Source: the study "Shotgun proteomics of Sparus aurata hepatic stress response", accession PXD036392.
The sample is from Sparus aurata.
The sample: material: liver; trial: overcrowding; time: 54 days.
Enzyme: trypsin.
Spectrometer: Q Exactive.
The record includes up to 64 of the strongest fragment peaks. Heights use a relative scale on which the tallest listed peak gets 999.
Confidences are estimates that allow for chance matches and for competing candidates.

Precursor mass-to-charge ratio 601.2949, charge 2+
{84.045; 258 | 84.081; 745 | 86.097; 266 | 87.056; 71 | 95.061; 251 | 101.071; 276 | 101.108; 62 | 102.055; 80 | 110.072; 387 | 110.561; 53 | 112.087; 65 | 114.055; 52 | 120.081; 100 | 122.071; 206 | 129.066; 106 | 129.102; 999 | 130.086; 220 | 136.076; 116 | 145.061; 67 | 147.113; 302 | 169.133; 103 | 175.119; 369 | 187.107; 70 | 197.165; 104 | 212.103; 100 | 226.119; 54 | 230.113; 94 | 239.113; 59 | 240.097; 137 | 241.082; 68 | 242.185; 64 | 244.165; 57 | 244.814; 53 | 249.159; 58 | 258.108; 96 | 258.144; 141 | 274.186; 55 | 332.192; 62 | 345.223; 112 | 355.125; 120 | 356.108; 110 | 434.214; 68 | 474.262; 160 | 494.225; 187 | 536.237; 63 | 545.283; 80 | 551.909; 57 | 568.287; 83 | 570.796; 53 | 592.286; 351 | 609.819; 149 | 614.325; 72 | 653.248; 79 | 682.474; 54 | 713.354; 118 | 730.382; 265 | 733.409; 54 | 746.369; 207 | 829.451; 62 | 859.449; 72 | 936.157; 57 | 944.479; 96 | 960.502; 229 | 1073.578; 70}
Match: QEDVQQEAVR (confidence 99%)
Mods: none | Molecular formula: C48H80N16O20 | Monoisotopic mass: 1200.5735 Da | Error: +1.5 ppm | Matched intensity: 31% | Source protein: Iron-sulfur cluster assembly enzyme b (ISCU, A0A671XJU7) | Residues: 153-162 | Residues whose order the peaks leave open: Q1-E2
Marked peaks:
84.045  E-H2O immonium
101.071  a1
102.055  E immonium
112.087  R-NH3 immonium
175.119  y1
230.113  a2
240.097  b2-H2O
241.082  b2-NH3
258.108  b2
274.186  y2
345.223  y3
355.125  b3-H2O
356.108  b3-NH3
474.262  y4
592.286  precursor-H2O 2+
713.354  y6-NH3
730.382  y6
829.451  y7
944.479  y8
Probable co-eluting peptide: KITIGQSPTEK (2+, m/z 601.34): y1 147.113, b2 242.185, y7 746.369, y8 859.449, y9 960.502, y10 1073.578